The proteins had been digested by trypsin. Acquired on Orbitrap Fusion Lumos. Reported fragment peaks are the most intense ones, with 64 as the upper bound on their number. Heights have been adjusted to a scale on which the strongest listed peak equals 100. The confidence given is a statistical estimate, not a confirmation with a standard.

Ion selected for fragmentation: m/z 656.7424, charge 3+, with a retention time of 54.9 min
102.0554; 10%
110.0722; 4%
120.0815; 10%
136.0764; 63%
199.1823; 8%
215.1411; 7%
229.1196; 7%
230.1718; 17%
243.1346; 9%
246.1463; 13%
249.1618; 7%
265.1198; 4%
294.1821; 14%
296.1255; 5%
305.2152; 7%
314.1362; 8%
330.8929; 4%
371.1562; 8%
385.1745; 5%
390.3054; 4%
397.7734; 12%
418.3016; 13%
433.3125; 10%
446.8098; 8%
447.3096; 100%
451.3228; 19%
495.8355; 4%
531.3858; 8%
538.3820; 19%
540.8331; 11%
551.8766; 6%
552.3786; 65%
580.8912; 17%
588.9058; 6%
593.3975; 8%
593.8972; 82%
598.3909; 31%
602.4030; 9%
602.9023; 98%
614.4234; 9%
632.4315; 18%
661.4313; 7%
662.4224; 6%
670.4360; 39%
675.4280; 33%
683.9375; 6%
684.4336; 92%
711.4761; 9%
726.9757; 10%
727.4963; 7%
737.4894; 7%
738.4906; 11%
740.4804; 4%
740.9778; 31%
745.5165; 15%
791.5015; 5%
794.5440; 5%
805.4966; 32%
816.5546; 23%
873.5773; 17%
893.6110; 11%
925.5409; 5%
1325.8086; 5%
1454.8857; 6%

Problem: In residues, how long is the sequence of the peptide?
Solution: 12 amino acid residues.

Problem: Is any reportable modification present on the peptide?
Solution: Yes, the following: a TMTpro tag on the N-terminus and a TMTpro tag on K2.

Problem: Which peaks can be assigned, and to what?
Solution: 246.1463 (y2 +LN) | 794.5440 (b2 +(tmtpro)-GK(tmtpro)) | 397.7734 (b2 2+) | 893.6110 (b3 +V) | 447.3096 (b3 2+) | 495.8355 (b4 2+ +P) | 552.3786 (b5 2+ +I) | 602.9023 (b6 2+ +T) | 684.4336 (b7 2+ +Y) | 740.9778 (b8 2+ +L) | 805.4966 (b9 2+ +E) | 229.1196 (y2-NH3) | 593.8972 (b6-H2O 2+) | 675.4280 (b7-H2O 2+) | 215.1411 (internal IT) | 243.1346 (internal LE) | 265.1198 (internal TY) | 102.0554 (Imm-E) | 136.0764 (Imm-Y) | 305.2152 (whole tag)

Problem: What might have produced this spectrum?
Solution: (tmtpro)-GK(tmtpro)VPITYLELLN
Match confidence: 0.99
Lower-ranked matches: none in contention